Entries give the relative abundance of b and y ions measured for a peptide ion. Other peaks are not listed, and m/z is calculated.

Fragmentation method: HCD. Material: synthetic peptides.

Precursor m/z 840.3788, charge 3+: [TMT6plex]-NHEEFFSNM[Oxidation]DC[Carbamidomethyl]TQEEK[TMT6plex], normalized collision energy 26
305.661 = 4% b3^2
344.213 = 5% b1
370.182 = 24% b4^2
376.276 = 57% y1
381.713 = 4% y4^2
432.237 = 4% y5^2
443.716 = 46% b5^2
481.272 = 12% b2
505.318 = 75% y2
512.253 = 7% y6^2
517.251 = 22% b6^2
560.767 = 15% b7^2
569.766 = 2% y7^2
610.315 = 17% b3
617.788 = 25% b8^2
634.361 = 100% y3
643.284 = 10% y8^2
691.306 = 40% b9^2
700.305 = 13% y9^2
739.357 = 35% b4
743.821 = 11% y10^2
748.819 = 62% b10^2
762.419 = 72% y4
817.355 = 8% y11^2
828.835 = 23% b11^2
863.467 = 72% y5
879.358 = 18% b12^2
886.426 = 44% b5
890.890 = 4% y12^2
943.388 = 21% b13^2
1007.909 = 19% b14^2
1023.498 = 35% y6
1033.494 = 52% b6
1072.430 = 11% b15^2
1088.462 = 1% y15^2
1120.526 = 24% b7
1138.525 = 42% y7
1234.569 = 17% b8
1285.560 = 6% y8
1381.604 = 5% b9
1399.603 = 4% y9
1486.635 = 7% y10
1496.631 = 7% b10

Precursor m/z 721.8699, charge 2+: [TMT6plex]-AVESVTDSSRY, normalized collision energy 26
182.081 = 2% y1
301.207 = 26% b1
338.182 = 2% y2
400.276 = 19% b2
425.214 = 2% y3
512.246 = 100% y4
529.318 = 24% b3
616.350 = 12% b4
627.273 = 4% y5
631.333 = 42% b10^2
715.419 = 19% b5
728.321 = 7% y6
816.466 = 9% b6
914.421 = 15% y8
931.493 = 63% b7
1018.525 = 6% b8
1043.464 = 10% y9
1105.557 = 3% b9
1142.532 = 13% y10

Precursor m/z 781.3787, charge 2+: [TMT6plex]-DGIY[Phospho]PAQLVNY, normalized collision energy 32
182.081 = 8% y1
296.124 = 100% y2
345.197 = 4% b1
395.193 = 27% y3
402.219 = 12% b2
508.277 = 4% y4
515.303 = 100% b3
758.332 = 99% b4
804.425 = 3% y7
855.385 = 1% b5
926.422 = 24% b6
1054.481 = 57% b7
1167.565 = 37% b8
1266.633 = 30% b9

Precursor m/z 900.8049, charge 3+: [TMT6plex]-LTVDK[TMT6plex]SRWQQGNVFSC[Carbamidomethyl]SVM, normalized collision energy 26
150.058 = 15% y1
249.127 = 31% y2
496.189 = 15% y4
583.221 = 15% y5
629.898 = 8% b7^2
658.397 = 38% b4
730.290 = 15% y6
786.967 = 15% b9^2
879.507 = 100% b11^2
936.528 = 38% b12^2
986.062 = 77% b13^2
1022.009 = 38% y15^2
1059.597 = 100% b14^2
1103.113 = 38% b15^2
1183.128 = 31% b16^2
1226.644 = 62% b17^2
1276.178 = 15% b18^2

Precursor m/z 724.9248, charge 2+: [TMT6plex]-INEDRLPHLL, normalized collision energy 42
132.102 = 5% y1
245.186 = 6% y2
343.254 = 73% b1
382.245 = 46% y3
429.238 = 100% b5^2
457.297 = 37% b2
479.298 = 68% y4
485.780 = 9% b6^2
534.306 = 22% b7^2
586.340 = 40% b3
592.382 = 9% y5
602.835 = 65% b8^2
659.377 = 10% b9^2
701.367 = 82% b4
748.483 = 76% y6
857.468 = 17% b5
863.510 = 32% y7
970.552 = 8% b6
1106.595 = 37% y9

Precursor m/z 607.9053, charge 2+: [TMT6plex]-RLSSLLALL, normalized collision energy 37
132.102 = 5% y1
245.186 = 15% y2
337.213 = 6% b4^2
386.271 = 3% b1
393.755 = 15% b5^2
450.297 = 53% b6^2
485.816 = 100% b7^2
542.358 = 36% b8^2
673.419 = 2% b4
786.503 = 9% b5
899.588 = 12% b6
970.625 = 26% b7
1083.709 = 3% b8

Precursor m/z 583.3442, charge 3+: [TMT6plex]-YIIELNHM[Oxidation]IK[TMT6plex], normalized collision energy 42
376.276 = 75% y1
387.231 = 6% y4^2
393.234 = 54% b1
444.252 = 1% y5^2
489.360 = 77% y2
506.318 = 73% b2
556.819 = 9% b7^2
619.402 = 53% b3
636.395 = 9% y3
748.444 = 100% b4
773.454 = 1% y4
861.528 = 30% b5
975.571 = 30% b6

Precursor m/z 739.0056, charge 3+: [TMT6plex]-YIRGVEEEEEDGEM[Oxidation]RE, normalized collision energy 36
148.060 = 5% y1
304.162 = 8% y2
331.713 = 14% b3^2
360.224 = 5% b4^2
393.234 = 8% b1
409.758 = 3% b5^2
451.197 = 15% y3
474.279 = 29% b6^2
506.318 = 8% b2
538.801 = 25% b7^2
603.322 = 29% b8^2
637.261 = 22% y5
667.843 = 27% b9^2
732.364 = 25% b10^2
752.288 = 5% y6
789.878 = 100% b11^2
818.389 = 22% b12^2
881.331 = 3% y7
882.910 = 44% b13^2
956.428 = 2% b14^2
1010.373 = 2% y8

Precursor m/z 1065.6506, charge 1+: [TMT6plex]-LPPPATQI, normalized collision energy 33
343.254 = 19% b1
361.208 = 1% y3
440.307 = 10% b2
529.298 = 9% y5
626.351 = 42% y6
723.404 = 100% y7
934.556 = 1% b7

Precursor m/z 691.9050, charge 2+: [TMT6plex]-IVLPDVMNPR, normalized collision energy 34
175.119 = 8% y1
272.172 = 34% y2
343.254 = 97% b1
386.215 = 4% y3
414.705 = 1% y7^2
442.323 = 80% b2
517.255 = 4% y4
555.407 = 68% b3
616.324 = 100% y5
731.350 = 2% y6
767.486 = 53% b5
828.403 = 36% y7
866.555 = 11% b6
941.487 = 16% y8
997.595 = 6% b7
1040.556 = 28% y9
1111.638 = 8% b8
1208.691 = 2% b9

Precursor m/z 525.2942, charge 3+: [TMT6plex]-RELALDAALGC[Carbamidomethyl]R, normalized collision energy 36
175.119 = 31% y1
193.639 = 15% b1^2
253.131 = 1% y4^2
258.161 = 30% b2^2
314.703 = 14% b3^2
335.150 = 4% y2
350.221 = 16% b4^2
386.271 = 4% b1
392.171 = 28% y3
406.763 = 8% b5^2
464.277 = 100% b6^2
499.795 = 27% b7^2
505.255 = 22% y4
515.314 = 4% b2
535.314 = 14% b8^2

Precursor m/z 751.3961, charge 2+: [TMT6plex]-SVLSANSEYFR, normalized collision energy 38
175.119 = 98% y1
317.202 = 100% b1
322.187 = 14% y2
416.271 = 93% b2
485.251 = 60% y3
529.355 = 73% b3
614.293 = 6% y4
616.387 = 50% b4
687.424 = 39% b5
701.325 = 10% y5
801.467 = 37% b6
815.368 = 12% y6
886.405 = 20% y7
888.499 = 27% b7
973.437 = 47% y8
1017.541 = 61% b8
1086.521 = 45% y9
1180.605 = 18% b9
1185.590 = 29% y10
1327.673 = 20% b10